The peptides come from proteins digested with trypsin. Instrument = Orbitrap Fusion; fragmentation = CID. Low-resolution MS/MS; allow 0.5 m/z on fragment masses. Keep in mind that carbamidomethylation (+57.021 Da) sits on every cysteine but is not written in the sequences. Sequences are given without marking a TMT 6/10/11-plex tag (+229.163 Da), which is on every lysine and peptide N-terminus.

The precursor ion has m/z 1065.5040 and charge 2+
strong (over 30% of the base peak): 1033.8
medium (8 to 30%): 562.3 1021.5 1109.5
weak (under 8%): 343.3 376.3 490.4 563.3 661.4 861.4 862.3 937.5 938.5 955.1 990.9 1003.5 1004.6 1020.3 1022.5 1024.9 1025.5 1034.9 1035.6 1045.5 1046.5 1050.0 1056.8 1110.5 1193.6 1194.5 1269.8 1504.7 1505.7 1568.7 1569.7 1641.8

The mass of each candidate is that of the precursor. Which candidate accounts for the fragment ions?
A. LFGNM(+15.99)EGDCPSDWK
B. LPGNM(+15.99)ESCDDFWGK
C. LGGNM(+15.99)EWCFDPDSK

Choice A, LFGNM(+15.99)EGDCPSDWK. b and y ions with a match: 12 for A, 2 for B and 5 for C.

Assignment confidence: near certain
Ion assignments: b1+ (343.3); y1+ (376.3); y2+ (562.3); y2+ iso1 (563.3); b4+ (661.4); y5+ (861.4); y5+ iso1 (862.3); b6+ (937.5); b6+ iso1 (938.5); y6-H2O+ (1003.5); y6-NH3+ (1004.6); y6+ (1021.5); y6+ iso1 (1022.5); b8+ (1109.5); b8+ iso1 (1110.5); y8+ (1193.6); y8+ iso1 (1194.5); b12+ (1568.7); b12+ iso1 (1569.7)